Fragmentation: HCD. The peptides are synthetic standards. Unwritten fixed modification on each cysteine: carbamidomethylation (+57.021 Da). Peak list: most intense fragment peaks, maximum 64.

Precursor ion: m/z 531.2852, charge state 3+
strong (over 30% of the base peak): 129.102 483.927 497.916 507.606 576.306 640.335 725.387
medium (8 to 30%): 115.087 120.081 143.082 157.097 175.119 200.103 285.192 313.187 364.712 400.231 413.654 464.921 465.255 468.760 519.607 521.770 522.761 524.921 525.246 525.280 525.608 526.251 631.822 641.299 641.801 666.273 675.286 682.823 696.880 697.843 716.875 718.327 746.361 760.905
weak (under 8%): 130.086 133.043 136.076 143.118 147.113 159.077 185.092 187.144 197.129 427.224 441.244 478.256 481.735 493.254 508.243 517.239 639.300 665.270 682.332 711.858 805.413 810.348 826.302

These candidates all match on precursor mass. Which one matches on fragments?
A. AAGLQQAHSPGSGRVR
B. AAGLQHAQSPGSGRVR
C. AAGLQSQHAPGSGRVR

Option C: AAGLQSQHAPGSGRVR. b and y ion matches: 11 for A, 11 for B and 13 for C.

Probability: 99%
Annotated peaks:
| m/z | ion |
|---|---|
| 115.087 | a2+ |
| 143.082 | b2+ |
| 175.119 | y1+ |
| 200.103 | b3+ |
| 285.192 | a4+ |
| 313.187 | b4+ |
| 364.712 | y7++ |
| 400.231 | y8++ |
| 441.244 | b5+ |
| 464.921 | y13+++ |
| 465.255 | y13+++ M+1 |
| 468.760 | y9++ |
| 483.927 | y14+++ |
| 507.606 | y15+++ |
| 525.280 | parent-H2O+++ |
| 525.608 | parent-NH3+++ |
| 576.306 | y11++ |
| 631.822 | y12-NH3++ |
| 640.335 | y12++ |
| 696.880 | y13++ |
| 716.875 | y14-NH3++ |
| 725.387 | y14++ |
| 760.905 | y15++ |